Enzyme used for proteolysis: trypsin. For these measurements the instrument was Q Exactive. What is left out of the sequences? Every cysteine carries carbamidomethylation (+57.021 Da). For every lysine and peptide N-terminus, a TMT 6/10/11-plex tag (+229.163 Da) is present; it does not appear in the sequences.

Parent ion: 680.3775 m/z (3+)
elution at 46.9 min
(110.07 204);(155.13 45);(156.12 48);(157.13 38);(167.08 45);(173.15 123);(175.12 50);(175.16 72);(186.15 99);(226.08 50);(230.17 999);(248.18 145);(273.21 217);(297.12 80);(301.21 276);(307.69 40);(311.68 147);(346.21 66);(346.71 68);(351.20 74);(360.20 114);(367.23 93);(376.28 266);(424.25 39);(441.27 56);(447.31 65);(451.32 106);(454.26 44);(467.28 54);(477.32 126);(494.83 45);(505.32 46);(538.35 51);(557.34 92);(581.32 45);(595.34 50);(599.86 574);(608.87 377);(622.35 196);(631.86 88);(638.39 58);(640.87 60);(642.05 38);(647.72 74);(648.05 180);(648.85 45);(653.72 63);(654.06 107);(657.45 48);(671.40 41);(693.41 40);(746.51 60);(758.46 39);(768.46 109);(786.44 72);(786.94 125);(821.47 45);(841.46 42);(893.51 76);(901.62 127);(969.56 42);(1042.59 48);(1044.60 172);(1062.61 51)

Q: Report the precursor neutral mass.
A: Computed: 2038.111 Da. Method: (m/z − 1.00728) × 3.

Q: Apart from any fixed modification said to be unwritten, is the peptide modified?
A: Yes. Modification entry: phosphorylation on S3.

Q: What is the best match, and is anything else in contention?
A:
1) APS(ph)QAAESSPAKK (high)

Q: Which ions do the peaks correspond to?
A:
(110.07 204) [none];(155.13 45) [none];(156.12 48) [none];(157.13 38) [none];(167.08 45) [none];(173.15 123) [none];(175.12 50) [none];(175.16 72) [none];(186.15 99) [none];(226.08 50) [none];(230.17 999) [tag ion];(248.18 145) [none];(273.21 217) [a(1)];(297.12 80) [none];(301.21 276) [b(1)];(307.69 40) [none];(311.68 147) [none];(346.21 66) [none];(346.71 68) [none];(351.20 74) [none];(360.20 114) [none];(367.23 93) [none];(376.28 266) [y(1)];(424.25 39) [none];(441.27 56) [none];(447.31 65) [none];(451.32 106) [y(4)++];(454.26 44) [none];(467.28 54) [b(3)-H3PO4];(477.32 126) [none];(494.83 45) [y(5)++];(505.32 46) [none];(538.35 51) [y(6)++];(557.34 92) [none];(581.32 45) [none];(595.34 50) [b(4)-H3PO4];(599.86 574) [none];(608.87 377) [none];(622.35 196) [none];(631.86 88) [none];(638.39 58) [y(8)++];(640.87 60) [none];(642.05 38) [none];(647.72 74) [prec-H3PO4+++];(648.05 180) [none];(648.85 45) [none];(653.72 63) [none];(654.06 107) [none];(657.45 48) [none];(671.40 41) [none];(693.41 40) [none];(746.51 60) [none];(758.46 39) [none];(768.46 109) [none];(786.44 72) [none];(786.94 125) [none];(821.47 45) [none];(841.46 42) [none];(893.51 76) [none];(901.62 127) [y(4)];(969.56 42) [none];(1042.59 48) [none];(1044.60 172) [none];(1062.61 51) [none]

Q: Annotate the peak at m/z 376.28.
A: At m/z 376.28 the ion is y(1), which denotes the last residue (K), charge 1+.

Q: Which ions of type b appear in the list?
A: b1.

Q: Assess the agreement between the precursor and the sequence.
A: Theory gives m/z 680.3762; the error is then +1.9 ppm.

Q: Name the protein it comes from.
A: RalBP1-associated Eps domain-containing protein 2 (REPS2, Q8NFH8), residues 542 to 554.